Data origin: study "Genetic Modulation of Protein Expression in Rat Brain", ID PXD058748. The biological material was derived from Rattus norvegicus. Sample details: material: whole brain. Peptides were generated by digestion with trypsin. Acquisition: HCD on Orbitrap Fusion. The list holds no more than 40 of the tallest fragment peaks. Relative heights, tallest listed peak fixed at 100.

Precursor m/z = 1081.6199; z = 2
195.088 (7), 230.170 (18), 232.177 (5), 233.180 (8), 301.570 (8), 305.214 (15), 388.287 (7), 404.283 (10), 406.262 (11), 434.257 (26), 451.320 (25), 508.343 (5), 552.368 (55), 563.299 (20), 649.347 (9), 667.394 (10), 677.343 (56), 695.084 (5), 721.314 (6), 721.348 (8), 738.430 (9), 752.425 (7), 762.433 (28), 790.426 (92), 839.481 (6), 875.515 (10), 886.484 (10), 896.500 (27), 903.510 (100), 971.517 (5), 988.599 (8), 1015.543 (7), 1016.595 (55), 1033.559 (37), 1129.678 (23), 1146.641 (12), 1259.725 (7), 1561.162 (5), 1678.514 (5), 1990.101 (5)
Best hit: [TMTpro]-EENLLIIHGTADTK[TMTpro]
Assignment confidence: 0.99
Chemical formula: C83[13C]14H162N20[15N]4O30 | Calculated monoisotopic mass: 2161.2240 Da | Error: +0.6 ppm | Protein match: Inactive dipeptidyl peptidase 10 (Dpp10, Q6Q629) | Protein positions: 716-729 | Taxon: Rattus norvegicus | Precursor neutral mass: 2161.225 Da | Residues whose order the peaks leave open: none
Peak identities: [(195.09, "int. HG"), (305.21, "whole tag"), (406.26, "a1+"), (434.26, "b1+"), (451.32, "y1+"), (552.37, "y2+"), (563.30, "b2+"), (649.35, "a3+"), (667.39, "y3+"), (677.34, "b3+"), (738.43, "y4+"), (762.43, "a4+"), (790.43, "b4+"), (839.48, "y5+"), (875.52, "a5+"), (886.48, "b5-NH3+"), (896.50, "y6+"), (903.51, "b5+"), (988.60, "a6+"), (1015.54, "y7-H2O+"), (1016.60, "b6+"), (1033.56, "y7+"), (1129.68, "b7+"), (1146.64, "y8+"), (1259.73, "y9+")]